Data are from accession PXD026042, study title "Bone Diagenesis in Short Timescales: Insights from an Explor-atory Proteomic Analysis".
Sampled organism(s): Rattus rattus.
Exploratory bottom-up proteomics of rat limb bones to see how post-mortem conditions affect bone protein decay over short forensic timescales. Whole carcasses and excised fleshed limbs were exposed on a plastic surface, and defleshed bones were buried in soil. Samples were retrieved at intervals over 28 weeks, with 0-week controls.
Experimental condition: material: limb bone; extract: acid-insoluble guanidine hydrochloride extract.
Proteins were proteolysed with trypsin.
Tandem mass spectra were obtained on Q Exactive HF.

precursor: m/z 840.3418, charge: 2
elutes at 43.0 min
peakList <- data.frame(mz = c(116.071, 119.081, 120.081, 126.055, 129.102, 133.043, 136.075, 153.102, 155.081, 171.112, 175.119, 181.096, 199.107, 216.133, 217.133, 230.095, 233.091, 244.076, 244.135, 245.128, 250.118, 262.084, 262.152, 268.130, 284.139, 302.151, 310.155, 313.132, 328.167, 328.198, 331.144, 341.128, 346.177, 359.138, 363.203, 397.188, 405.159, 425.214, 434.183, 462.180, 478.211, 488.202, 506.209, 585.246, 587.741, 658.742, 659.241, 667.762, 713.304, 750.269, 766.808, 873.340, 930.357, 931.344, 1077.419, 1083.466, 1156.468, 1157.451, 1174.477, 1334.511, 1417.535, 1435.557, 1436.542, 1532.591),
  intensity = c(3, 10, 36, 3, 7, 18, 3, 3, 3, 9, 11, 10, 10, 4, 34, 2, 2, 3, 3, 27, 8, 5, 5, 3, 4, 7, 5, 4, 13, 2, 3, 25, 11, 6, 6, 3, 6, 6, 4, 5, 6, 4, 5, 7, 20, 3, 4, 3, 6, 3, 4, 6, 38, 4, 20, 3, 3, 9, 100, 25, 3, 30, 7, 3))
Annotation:
ion	m/z
y1 +R	175.119
y2 +S	262.152
y3 +Y	425.214
y4 +C[Carbamidomethyl]	585.246
y5 +Q	713.304
y6 +C[Carbamidomethyl]	873.340
y7 +G	930.357
y8 +F	1077.419
y9 +P	1174.477
y9 2+	587.741
y10 +C[Carbamidomethyl]	1334.511
y10 2+	667.762
y11 +T	1435.557
y12 +P	1532.591
y12 2+	766.808
b2 +FP	245.128
b3 +T	346.177
b4 +C[Carbamidomethyl]	506.209
y9-H2O	1156.468
y9-NH3	1157.451
y10-NH3 2+	659.241
y11-H2O	1417.535
b3-H2O	328.167
b4-H2O	488.202
a2	217.133
a4	478.211
int. PT-CO	171.112
int. PT-H2O	181.096
int. PT	199.107
int. TC[Carbamidomethyl]-H2O	244.076
int. TC[Carbamidomethyl]	262.084
int. PFG	302.151
int. PTC[Carbamidomethyl]-H2O	341.128
int. PTC[Carbamidomethyl]	359.138
int. C[Carbamidomethyl]PF	405.159
int. C[Carbamidomethyl]PFG	462.180
int. PFGC[Carbamidomethyl]QC[Carbamidomethyl]	750.269
Imm-F	120.081
Imm-C(cam)	133.043
Imm-Y	136.075
Call: FPTC[Carbamidomethyl]PFGC[Carbamidomethyl]QC[Carbamidomethyl]YSR (0.99)
PTMs: carbamidomethylation on C4, carbamidomethylation on C8 and carbamidomethylation on C10
Calculated monoisotopic mass: 1678.6691 Da
Precursor error: -0.0 ppm
Intensity explained: 85%
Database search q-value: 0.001
Source protein: Asporin (Aspn, A0A1W2Q6A1)
Protein positions: 77-89
Neutral mass: 1678.669 Da
Cleavage: one end was not made by the enzyme
Order not fixed by the main ion series: none